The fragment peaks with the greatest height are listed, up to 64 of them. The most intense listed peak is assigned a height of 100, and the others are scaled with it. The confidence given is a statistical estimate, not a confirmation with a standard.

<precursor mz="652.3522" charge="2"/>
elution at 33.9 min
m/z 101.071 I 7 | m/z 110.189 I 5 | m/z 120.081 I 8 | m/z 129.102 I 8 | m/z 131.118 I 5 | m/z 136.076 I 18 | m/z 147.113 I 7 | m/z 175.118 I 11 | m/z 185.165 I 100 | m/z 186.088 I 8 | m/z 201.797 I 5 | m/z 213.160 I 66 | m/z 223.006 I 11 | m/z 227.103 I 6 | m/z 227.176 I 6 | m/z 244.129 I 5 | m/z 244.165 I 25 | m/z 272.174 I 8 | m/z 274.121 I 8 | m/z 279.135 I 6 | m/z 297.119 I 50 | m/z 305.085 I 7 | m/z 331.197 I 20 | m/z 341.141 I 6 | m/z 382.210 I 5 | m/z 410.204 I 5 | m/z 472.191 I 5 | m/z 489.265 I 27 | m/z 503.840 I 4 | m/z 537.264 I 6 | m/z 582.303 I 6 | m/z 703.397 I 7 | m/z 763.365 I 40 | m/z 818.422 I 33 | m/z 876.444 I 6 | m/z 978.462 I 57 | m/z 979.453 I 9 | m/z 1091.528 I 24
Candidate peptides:
1. LVIC[Carbamidomethyl]DTISASPK (0.99)
Elemental formula: C56H98N14O19S
Calculated monoisotopic mass: 1302.6853 Da
Mass error: +3.5 ppm
Intensity explained: 61%
Bond coverage: 8 of 11
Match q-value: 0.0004
Taxon: Sordaria macrospora
Observed mass: 1302.690 Da
What each peak is: 185.165 a2, 213.160 b2, 978.462 y9, 818.422 y8, 489.265 y5, 244.165 y2, 1091.528 y10, 331.197 y3, 274.121 int. IC[Carbamidomethyl], 129.102 y1-H2O, 703.397 y7, 147.113 y1, 537.264 y10-H2O^2+

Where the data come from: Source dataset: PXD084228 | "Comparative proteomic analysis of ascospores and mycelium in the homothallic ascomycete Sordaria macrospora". Taxon: Sordaria macrospora. Experimental condition: genotype: wild type; medium: SWG medium. Proteolysis was carried out with trypsin. Spectra were recorded on Q Exactive HF using HCD fragmentation.